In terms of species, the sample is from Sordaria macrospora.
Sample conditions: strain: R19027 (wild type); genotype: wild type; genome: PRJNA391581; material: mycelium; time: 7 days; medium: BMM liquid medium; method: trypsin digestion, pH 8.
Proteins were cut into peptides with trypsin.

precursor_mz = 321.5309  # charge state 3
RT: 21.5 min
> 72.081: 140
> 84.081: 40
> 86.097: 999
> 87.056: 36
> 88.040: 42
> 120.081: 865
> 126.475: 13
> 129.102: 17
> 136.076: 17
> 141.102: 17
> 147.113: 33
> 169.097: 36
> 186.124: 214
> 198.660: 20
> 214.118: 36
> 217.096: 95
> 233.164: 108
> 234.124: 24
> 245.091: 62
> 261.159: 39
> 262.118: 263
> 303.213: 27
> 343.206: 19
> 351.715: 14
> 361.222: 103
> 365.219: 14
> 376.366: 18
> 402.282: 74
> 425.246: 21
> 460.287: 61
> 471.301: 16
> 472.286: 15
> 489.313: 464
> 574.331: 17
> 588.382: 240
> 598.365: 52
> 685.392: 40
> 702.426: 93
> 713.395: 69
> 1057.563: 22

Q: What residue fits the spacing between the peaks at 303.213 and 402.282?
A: The gap is 99.069, which matches valine (V), residue mass 99.068.

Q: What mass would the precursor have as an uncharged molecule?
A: A neutral mass of 961.571 Da follows from (m/z − 1.00728) × 3.

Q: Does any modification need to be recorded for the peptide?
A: Nope.

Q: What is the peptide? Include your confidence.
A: LFNVSVRK
Est. probability: 99%
Other candidates: -

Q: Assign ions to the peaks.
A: y1 +K (147.113), y2 +R (303.213), y3 +V (402.282), y4 +S (489.313), y5 +V (588.382), y6 +N (702.426), y6^2 (351.715), y7^2 +F (425.246), b2 +LF (261.159), y1-H2O (129.102), y4-H2O (471.301), y4-NH3 (472.286), y6-NH3 (685.392), y6-NH3^2 (343.206), a2 (233.164), int. NV-CO (186.124), int. NV (214.118), int. FN-CO (234.124), int. FN (262.118), imm(V) (72.081), imm(K-NH3) (84.081), imm(L/I) (86.097), imm(N) (87.056), imm(F) (120.081)

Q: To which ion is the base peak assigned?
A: The ion at m/z 86.097 is imm(L/I), corresponding to the immonium ion of leucine or isoleucine.